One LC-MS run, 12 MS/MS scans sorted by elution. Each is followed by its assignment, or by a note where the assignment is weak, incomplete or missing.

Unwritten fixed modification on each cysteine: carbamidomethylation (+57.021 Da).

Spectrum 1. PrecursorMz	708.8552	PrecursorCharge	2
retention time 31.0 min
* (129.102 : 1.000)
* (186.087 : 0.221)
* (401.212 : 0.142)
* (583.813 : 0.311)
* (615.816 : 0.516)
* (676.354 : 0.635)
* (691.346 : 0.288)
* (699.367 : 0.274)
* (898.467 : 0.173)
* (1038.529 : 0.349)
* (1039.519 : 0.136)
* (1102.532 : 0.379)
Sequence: GQKGM(ox)QAAQVRPE at M+1
Match confidence: 90%
Share of listed intensity explained: 68%
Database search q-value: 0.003
Neutral mass: 1415.696 Da (M+1 peak)
Peak annotations:
* 186.087 = b2
* 401.212 = y3
* 583.813 = y11-CH4SO++
* 615.816 = y11++
* 676.354 = precursor-CH4SO++
* 699.367 = y6
* 898.467 = y8
* 1038.529 = y10-CH4SO
* 1102.532 = y10

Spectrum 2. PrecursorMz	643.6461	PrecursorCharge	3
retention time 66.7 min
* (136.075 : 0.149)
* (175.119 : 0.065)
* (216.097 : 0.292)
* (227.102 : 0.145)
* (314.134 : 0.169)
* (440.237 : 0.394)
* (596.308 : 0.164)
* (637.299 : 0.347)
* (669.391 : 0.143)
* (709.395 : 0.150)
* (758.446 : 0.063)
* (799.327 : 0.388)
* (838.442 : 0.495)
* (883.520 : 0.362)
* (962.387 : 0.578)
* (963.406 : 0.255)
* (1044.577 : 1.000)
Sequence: RVGPEGLEKYDEDHQR at M+1
Match confidence: 90%
Share of listed intensity explained: 56%
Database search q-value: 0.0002
Neutral mass: 1927.916 Da (M+1 peak)
Peak annotations:
* 136.075 = immonium Y
* 175.119 = y1
* 227.102 = internal PE
* 440.237 = y3
* 596.308 = b6
* 637.299 = precursor-H2O+++
* 709.395 = b7
* 799.327 = y6
* 838.442 = b8
* 962.387 = y7

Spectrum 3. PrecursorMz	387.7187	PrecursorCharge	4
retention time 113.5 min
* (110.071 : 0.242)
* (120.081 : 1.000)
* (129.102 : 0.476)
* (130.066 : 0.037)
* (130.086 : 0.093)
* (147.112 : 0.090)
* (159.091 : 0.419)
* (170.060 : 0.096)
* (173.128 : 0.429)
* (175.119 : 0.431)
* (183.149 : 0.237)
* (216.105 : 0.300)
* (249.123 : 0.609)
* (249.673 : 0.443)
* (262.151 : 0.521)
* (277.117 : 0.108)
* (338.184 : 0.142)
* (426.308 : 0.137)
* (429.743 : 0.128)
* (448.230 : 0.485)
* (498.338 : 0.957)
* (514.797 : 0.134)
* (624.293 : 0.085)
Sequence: KFIRPSELGAWSR at M+1
Match confidence: 90%
Share of listed intensity explained: 45%
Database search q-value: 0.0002
Neutral mass: 1546.846 Da (M+1 peak)
Peak annotations:
* 120.081 = immonium F
* 159.091 = immonium W
* 175.119 = y1
* 216.105 = y3-NH3++
* 262.151 = y2
* 429.743 = b7++
* 448.230 = y3
* 514.797 = b9++

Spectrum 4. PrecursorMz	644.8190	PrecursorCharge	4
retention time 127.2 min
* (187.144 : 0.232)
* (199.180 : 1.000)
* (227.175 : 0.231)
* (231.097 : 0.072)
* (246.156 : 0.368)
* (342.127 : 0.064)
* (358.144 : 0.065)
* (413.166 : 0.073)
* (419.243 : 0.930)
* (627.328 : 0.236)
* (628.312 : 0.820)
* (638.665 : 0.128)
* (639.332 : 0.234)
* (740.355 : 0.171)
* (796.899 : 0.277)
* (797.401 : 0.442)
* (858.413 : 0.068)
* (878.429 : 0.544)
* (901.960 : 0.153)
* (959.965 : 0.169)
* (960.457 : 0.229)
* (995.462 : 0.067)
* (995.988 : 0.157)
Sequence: IIETEAYYLSDKGSHASLGYTEK at M+1
Match confidence: 90%
Share of listed intensity explained: 47%
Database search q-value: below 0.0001
Neutral mass: 2575.247 Da (M+1 peak)
Peak annotations:
* 199.180 = a2
* 227.175 = b2
* 231.097 = internal ET
* 639.332 = y12++
* 740.355 = y14++
* 796.899 = y15++
* 797.401 = y7
* 878.429 = y16++
* 959.965 = y17++

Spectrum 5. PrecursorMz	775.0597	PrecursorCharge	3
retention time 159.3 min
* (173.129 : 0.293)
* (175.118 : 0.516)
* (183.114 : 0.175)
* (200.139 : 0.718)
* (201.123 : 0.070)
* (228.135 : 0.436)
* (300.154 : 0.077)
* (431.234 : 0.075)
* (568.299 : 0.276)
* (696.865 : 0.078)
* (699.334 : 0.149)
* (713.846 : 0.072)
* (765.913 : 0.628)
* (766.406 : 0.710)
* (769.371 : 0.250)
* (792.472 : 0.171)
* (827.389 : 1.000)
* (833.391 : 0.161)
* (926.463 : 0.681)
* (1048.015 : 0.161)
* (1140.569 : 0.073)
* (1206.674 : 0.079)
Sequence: QVIEGLQQGTQDVVGAMHAGQR at M+1
Match confidence: 90%
Share of listed intensity explained: 68%
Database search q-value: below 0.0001
Neutral mass: 2322.157 Da (M+1 peak)
Peak annotations:
* 175.118 = y1
* 200.139 = a2
* 228.135 = b2
* 300.154 = internal IEG
* 431.234 = y4
* 568.299 = y5
* 699.334 = y6
* 713.846 = y14++
* 769.371 = y15-NH3++
* 827.389 = y8
* 833.391 = y16-NH3++
* 926.463 = y9
* 1048.015 = y20++
* 1140.569 = y11

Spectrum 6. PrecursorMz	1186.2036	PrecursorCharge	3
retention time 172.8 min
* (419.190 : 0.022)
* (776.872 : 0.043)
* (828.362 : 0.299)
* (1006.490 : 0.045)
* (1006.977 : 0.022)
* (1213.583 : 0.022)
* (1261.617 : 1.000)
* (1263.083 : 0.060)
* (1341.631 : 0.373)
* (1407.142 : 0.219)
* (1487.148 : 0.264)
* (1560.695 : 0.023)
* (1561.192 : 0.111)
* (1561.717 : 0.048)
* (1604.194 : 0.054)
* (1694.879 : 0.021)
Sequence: SVYSFCMCPGGTVVAATSEPGRVVTN(deam)GMSQYSR
Match confidence: 85%
Share of listed intensity explained: 89%
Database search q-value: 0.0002
Neutral mass: 3555.589 Da
Peak annotations:
* 419.190 = b4-H2O
* 776.872 = y14++
* 828.362 = y7
* 1006.490 = y19++
* 1261.617 = y25++
* 1341.631 = y26++
* 1407.142 = y27++
* 1487.148 = y28++
* 1560.695 = y29++
* 1604.194 = y30++

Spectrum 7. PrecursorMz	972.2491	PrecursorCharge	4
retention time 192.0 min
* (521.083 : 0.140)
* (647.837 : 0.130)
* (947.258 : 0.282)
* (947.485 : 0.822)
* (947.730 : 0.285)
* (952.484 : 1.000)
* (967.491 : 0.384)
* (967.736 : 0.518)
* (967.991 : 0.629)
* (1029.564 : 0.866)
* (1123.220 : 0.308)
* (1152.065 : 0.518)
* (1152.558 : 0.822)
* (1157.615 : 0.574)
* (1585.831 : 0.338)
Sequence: VPAHLHELLDASGLKSSDIDAFCIHQGSAAIVDAVAR at M+2
Match confidence: 60%
Neutral mass: 3884.967 Da (M+2 peak)
Peak annotations:
* 647.837 = y13++
* 952.484 = b26+++
* 967.491 = precursor-NH3++++
* 967.736 = precursor-NH3++++ 13C
* 967.991 = precursor-NH3++++ 13C2
* 1029.564 = y11
* 1152.065 = y22++
* 1152.558 = y22++ 13C
* 1157.615 = y12

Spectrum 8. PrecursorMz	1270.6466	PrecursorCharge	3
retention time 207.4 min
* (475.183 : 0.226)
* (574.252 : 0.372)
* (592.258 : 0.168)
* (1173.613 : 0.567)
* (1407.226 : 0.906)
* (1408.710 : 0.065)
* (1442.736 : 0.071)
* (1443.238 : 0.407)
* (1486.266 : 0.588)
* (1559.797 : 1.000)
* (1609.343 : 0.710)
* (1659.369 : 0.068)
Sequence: EFDTVVFSAPVNTVQGPVKTQFGYHLLEVTSRQD at M+1
Match confidence: 60%
Neutral mass: 3808.918 Da (M+1 peak)
Peak annotations:
* 475.183 = b4-H2O
* 574.252 = b5-H2O
* 592.258 = b5
* 1407.226 = y25++
* 1442.736 = y26++
* 1443.238 = y26++ 13C
* 1486.266 = y27++
* 1559.797 = y28++
* 1609.343 = y29++

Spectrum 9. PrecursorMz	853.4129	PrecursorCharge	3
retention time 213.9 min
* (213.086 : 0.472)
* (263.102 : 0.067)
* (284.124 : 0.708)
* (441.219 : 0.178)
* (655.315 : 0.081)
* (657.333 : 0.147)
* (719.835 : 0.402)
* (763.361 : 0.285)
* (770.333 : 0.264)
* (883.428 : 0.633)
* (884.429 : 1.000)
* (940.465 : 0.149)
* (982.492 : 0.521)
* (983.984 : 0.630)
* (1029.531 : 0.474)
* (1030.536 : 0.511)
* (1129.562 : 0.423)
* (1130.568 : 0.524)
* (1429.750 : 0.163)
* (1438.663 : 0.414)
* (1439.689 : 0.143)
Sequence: FDSAGISLGALSPEAHEALAEAMNR at M+1
Match confidence: 60%
Neutral mass: 2557.217 Da (M+1 peak)
Peak annotations:
* 263.102 = b2
* 719.835 = y13++
* 763.361 = y14++
* 940.465 = y18++
* 983.984 = y19++
* 1438.663 = y13

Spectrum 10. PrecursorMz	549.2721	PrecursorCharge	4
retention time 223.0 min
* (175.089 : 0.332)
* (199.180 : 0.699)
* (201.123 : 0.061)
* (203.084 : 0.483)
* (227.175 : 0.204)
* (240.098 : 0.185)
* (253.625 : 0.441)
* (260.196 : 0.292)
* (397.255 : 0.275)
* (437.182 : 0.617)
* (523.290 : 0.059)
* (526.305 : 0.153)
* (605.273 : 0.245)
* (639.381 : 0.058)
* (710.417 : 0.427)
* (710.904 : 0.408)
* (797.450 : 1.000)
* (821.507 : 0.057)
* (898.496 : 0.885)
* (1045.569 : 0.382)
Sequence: MAFSPAEQGASAFTSALEHLK at M+1
Match confidence: 99%
Share of listed intensity explained: 70%
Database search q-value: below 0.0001
Neutral mass: 2193.059 Da (M+1 peak)
Peak annotations:
* 175.089 = a2
* 203.084 = b2
* 260.196 = y2
* 397.255 = y3
* 437.182 = b4
* 523.290 = y9++
* 605.273 = b6
* 639.381 = y5
* 710.417 = y6
* 797.450 = y7
* 898.496 = y8
* 1045.569 = y9

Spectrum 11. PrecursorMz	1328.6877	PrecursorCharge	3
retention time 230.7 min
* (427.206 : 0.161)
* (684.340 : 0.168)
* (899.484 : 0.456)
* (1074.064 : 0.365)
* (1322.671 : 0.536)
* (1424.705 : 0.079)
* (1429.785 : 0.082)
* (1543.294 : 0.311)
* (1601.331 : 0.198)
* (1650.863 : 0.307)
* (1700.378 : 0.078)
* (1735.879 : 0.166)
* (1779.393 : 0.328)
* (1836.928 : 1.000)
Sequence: FAAHSAVVDLQHVLNLSESKPLAMSFYQPLTQVGER at M+1
Match confidence: 45%
Could also be: FAAHSAVVDLQHVLN(deam)LSESKPLAMSFYQPLTQVGER 10%
Neutral mass: 3983.041 Da (M+1 peak)
Peak annotations for the leading candidate:
* 427.206 = b4
* 684.340 = b7
* 899.484 = y8
* 1074.064 = b20++
* 1322.671 = precursor-NH3+++
* 1424.705 = y12
* 1543.294 = y27++
* 1836.928 = y16

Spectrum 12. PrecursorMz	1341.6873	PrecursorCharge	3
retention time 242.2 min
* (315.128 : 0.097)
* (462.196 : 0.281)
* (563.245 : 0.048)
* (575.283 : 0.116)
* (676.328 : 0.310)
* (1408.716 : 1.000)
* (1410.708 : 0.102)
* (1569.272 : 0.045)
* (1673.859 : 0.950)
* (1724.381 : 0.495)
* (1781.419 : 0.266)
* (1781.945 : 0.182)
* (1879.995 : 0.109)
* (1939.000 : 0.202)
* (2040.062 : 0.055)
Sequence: GGAEFITPLTLQALSGHPVHMDLLDPAAEAAMGHIELAK at M+1
Match confidence: 55%
Neutral mass: 4022.040 Da (M+1 peak)
Peak annotations:
* 315.128 = b4
* 462.196 = b5
* 575.283 = b6
* 676.328 = b7
* 1408.716 = y14
* 1673.859 = y32++
* 1724.381 = y33++

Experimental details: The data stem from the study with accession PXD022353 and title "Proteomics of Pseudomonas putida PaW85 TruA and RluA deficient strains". This one is from Pseudomonas putida KT2440. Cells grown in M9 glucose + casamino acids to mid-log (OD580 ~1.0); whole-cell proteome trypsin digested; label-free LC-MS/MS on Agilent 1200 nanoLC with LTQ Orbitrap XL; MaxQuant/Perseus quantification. Sample details: strain: PaW85 (KT2440 isogenic); material: whole cells; genotype: truA deletion; medium: M9 glucose + casamino acids; time: mid-log phase. The digesting enzyme was trypsin. What were the spectra measured on? LTQ Orbitrap XL.